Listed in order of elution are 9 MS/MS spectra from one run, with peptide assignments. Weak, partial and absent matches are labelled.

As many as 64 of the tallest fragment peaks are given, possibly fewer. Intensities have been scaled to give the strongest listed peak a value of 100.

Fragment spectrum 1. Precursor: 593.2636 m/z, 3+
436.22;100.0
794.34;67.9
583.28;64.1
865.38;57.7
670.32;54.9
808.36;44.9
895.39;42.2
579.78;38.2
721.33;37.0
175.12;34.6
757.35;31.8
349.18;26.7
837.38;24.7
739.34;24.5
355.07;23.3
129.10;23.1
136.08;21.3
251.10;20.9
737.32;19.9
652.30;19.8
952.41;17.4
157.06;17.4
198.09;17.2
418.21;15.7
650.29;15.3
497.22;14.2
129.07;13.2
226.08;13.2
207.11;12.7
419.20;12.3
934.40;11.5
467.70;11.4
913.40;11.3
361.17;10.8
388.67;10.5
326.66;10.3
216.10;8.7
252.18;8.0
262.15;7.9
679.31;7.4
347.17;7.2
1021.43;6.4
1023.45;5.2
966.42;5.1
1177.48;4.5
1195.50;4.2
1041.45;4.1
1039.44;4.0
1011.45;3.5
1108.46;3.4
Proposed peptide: DYRQSSGASS[Dehydrated]SSFSSSR [0.45]; DYRQSSGASSS[Dehydrated]SFSSSR [0.20]; DYRQSSGAS[Dehydrated]SSSFSSSR [0.15]; DYRQSSGASSSS[Dehydrated]FSSSR [0.10]
Annotation for the leading candidate:
* 129.07 = internal-GA
* 136.08 = immonium Y
* 157.06 = internal-SS[Dehydrated]
* 175.12 = y1
* 198.09 = internal-QS-H2O
* 216.10 = internal-QS
* 251.10 = a2
* 262.15 = y2
* 326.66 = y6-H2O++
* 349.18 = y3
* 388.67 = b7-H2O++
* 418.21 = y4-H2O
* 436.22 = y4
* 467.70 = b9-H2O++
* 583.28 = y5
* 650.29 = b5
* 652.30 = y6-H2O
* 670.32 = y6
* 737.32 = b6
* 739.34 = y7-H2O
* 757.35 = y7
* 794.34 = b7
* 808.36 = y8-H2O
* 837.38 = a8
* 865.38 = b8
* 895.39 = y9-H2O
* 913.40 = y9
* 934.40 = b9-H2O
* 952.41 = b9
* 966.42 = y10-H2O
* 1021.43 = b10
* 1023.45 = y11-H2O
* 1041.45 = y11
* 1108.46 = b11
* 1177.48 = b12-H2O
* 1195.50 = b12

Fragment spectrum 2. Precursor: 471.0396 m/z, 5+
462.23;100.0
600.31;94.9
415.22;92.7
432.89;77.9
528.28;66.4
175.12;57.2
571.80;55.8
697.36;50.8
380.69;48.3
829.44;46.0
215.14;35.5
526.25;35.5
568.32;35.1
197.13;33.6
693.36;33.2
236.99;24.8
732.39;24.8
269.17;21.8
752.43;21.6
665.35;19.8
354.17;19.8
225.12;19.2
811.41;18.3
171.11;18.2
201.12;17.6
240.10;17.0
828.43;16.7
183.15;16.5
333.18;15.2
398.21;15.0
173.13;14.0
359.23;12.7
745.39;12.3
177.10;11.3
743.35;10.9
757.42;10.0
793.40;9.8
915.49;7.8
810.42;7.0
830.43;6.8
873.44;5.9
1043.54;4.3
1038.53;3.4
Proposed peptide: VAQPKEVYQQQQYGSGGRGNR at M+1 [0.90]
Modifications: none; Cleavages seen: 8 of 20; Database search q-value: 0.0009; Order taken from the database: V1-A2, Q3-V7, G14-N20
Annotation:
* 171.11 = b2
* 175.12 = y1
* 380.69 = y8++
* 462.23 = y9++
* 526.25 = y10++
* 743.35 = y8-NH3
* 745.39 = internal-PKEVYQ
* 752.43 = b7
* 915.49 = b8
* 1043.54 = b9

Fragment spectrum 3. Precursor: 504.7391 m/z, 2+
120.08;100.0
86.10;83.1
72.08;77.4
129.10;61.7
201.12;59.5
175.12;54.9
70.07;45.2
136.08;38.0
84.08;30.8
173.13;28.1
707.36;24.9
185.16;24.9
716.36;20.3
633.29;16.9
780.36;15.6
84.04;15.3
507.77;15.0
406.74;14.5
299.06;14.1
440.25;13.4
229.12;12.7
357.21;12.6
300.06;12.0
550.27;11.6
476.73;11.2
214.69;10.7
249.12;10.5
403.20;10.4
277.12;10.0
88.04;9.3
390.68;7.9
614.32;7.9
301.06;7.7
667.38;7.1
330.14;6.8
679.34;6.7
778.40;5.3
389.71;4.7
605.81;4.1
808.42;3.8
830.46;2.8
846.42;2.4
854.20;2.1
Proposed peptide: unassigned

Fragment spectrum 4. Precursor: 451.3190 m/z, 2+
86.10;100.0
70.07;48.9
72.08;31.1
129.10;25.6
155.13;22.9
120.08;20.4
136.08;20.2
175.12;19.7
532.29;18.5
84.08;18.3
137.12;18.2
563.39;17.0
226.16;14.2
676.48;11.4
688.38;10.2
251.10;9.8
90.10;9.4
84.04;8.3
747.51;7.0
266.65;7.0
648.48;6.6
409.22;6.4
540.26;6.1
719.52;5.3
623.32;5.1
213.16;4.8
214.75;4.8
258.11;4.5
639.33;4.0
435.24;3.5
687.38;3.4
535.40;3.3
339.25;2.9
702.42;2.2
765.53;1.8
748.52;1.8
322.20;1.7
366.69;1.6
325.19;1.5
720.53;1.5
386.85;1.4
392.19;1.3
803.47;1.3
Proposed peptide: unidentified

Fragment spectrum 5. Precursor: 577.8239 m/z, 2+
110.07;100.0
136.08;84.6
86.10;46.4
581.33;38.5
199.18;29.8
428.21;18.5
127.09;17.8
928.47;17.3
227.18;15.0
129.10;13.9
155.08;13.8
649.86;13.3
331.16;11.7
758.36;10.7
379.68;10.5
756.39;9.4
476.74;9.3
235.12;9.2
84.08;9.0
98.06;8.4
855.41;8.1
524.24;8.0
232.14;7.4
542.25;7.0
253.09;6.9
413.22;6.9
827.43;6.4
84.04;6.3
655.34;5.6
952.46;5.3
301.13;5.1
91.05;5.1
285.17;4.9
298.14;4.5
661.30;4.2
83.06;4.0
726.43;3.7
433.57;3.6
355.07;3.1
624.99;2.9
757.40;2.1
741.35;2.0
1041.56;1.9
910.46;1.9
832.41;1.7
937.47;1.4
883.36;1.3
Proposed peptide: ILTATIENNR[Label:13C(6)15N(4)] [0.99]
Modifications: a heavy SILAC label on R10; Precursor error: +0.2 ppm; Cleavages seen: 6 of 9; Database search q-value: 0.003; Order taken from the database: E7-R10
Annotation:
* 84.04 = immonium E-H2O
* 86.10 = immonium L/I
* 199.18 = a2
* 227.18 = b2
* 524.24 = y4-H2O
* 542.25 = y4
* 655.34 = y5
* 756.39 = y6
* 827.43 = y7
* 910.46 = y8-H2O
* 928.47 = y8
* 1041.56 = y9

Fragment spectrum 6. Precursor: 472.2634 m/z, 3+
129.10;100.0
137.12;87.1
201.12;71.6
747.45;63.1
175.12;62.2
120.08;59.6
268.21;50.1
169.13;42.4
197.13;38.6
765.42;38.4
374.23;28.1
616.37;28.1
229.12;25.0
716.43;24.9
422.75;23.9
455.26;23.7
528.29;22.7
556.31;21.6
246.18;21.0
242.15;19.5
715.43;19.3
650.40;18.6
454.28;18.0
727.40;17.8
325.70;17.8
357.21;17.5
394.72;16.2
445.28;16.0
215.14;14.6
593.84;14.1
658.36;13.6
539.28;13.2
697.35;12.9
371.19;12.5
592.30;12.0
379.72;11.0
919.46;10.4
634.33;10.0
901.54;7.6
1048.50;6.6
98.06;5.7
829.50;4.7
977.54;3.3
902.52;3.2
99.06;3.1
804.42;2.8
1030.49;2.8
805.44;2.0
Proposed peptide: VEGDLK[Label:13C(6)15N(2)]GPDIDIK[Label:13C(6)15N(2)] [0.99]
Modifications: a heavy SILAC label on K6 and a heavy SILAC label on K13; Precursor error: -0.2 ppm; Cleavages seen: 7 of 12; Order taken from the database: G3-L5, G7-P8, I10-D11, I12-K13
Annotation:
* 137.12 = y1-H2O
* 201.12 = a2
* 229.12 = b2
* 268.21 = y2
* 593.84 = y11++
* 658.36 = y12++
* 765.42 = y7
* 804.42 = b8
* 901.54 = y8
* 919.46 = b9

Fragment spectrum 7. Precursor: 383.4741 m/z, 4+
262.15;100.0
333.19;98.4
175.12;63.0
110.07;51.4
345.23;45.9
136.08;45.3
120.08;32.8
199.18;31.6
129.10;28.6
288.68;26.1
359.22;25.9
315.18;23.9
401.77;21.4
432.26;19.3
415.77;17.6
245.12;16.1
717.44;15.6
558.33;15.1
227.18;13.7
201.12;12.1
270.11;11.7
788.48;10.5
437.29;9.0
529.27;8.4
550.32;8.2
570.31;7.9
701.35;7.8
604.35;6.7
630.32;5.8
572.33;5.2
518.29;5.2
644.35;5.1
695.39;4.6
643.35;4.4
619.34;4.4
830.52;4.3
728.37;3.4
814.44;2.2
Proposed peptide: HGKAPILIATD[Dehydrated]VASR [0.80]; HGKAPILIAT[Dehydrated]DVASR [0.10]
Annotation for the leading candidate:
* 110.07 = immonium H
* 175.12 = y1
* 199.18 = internal-IL-CO
* 227.18 = internal-IL
* 245.12 = y2-NH3
* 262.15 = y2
* 270.11 = internal-ATD[Dehydrated]
* 315.18 = y3-H2O
* 333.19 = y3
* 359.22 = b7++
* 415.77 = b8++
* 432.26 = y4
* 529.27 = y5
* 550.32 = b11++
* 604.35 = b6
* 630.32 = y6
* 701.35 = y7
* 717.44 = b7
* 814.44 = y8
* 830.52 = b8

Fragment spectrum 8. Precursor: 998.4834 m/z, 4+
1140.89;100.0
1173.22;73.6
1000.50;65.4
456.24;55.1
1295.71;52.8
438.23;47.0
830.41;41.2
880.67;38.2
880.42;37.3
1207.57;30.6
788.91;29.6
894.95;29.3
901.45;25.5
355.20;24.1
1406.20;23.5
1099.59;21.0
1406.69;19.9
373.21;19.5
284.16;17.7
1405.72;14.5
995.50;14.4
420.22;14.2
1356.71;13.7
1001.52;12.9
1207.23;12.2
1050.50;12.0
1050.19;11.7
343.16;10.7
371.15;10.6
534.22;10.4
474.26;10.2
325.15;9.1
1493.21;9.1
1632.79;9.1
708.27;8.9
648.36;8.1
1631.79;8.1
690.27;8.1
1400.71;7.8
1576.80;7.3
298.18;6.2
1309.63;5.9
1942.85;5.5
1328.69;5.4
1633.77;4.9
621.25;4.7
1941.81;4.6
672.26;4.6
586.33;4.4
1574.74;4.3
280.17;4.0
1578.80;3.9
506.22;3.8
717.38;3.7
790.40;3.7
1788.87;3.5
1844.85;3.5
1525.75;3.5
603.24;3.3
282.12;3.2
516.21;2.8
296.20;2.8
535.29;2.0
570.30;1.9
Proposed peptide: ASLTTPGSEYSSPSVISVSKGS[Phospho]PDGSHPVVVAPYSGGPPR [0.40]; ASLTTPGSEYSSPSVISVS[Phospho]KGSPDGSHPVVVAPYSGGPPR [0.15]; ASLTTPGSEYSSPSVIS[Phospho]VSKGSPDGSHPVVVAPYSGGPPR [0.10]; ASLTTPGSEYSS[Phospho]PSVISVSKGSPDGSHPVVVAPYSGGPPR [0.05]; another sequence or form [0.30]
Annotation for the leading candidate:
* 282.12 = internal-GSH
* 284.16 = internal-PSV
* 296.20 = internal-PVV
* 343.16 = internal-TPGS
* 355.20 = b4-H2O
* 371.15 = internal-PGSE
* 373.21 = b4
* 456.24 = b5-H2O
* 474.26 = b5
* 534.22 = internal-PGSEY
* 570.30 = y6
* 621.25 = internal-PGSEYS
* 648.36 = y13++
* 788.91 = y16++
* 830.41 = y8
* 894.95 = y18++
* 901.45 = y9
* 995.50 = y30+++
* 1099.59 = y11
* 1140.89 = y34+++
* 1173.22 = y35+++
* 1207.57 = y24++
* 1295.71 = y13
* 1356.71 = y28-H3PO4++
* 1405.72 = y28++
* 1576.80 = y16
* 1788.87 = y18

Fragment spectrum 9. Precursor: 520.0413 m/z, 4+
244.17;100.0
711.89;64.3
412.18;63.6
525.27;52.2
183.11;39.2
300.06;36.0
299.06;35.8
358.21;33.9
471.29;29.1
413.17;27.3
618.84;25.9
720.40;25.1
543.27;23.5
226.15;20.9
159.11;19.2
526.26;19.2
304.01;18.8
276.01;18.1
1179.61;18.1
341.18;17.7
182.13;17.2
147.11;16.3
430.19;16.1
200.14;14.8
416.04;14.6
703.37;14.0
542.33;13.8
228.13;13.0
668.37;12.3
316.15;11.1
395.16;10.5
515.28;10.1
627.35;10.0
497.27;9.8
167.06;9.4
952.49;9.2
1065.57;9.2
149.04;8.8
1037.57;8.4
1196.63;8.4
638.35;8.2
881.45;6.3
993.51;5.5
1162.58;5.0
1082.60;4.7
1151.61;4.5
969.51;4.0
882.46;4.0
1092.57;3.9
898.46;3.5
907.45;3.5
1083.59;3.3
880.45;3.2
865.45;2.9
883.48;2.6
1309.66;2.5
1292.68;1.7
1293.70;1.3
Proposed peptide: no confident match

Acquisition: The specimen is from Mus musculus. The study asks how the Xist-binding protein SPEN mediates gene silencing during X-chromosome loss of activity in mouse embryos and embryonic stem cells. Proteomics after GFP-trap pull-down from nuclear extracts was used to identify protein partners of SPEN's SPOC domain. Cleaved with trypsin. Recorded with HCD fragmentation (instrument: Q Exactive HF-X).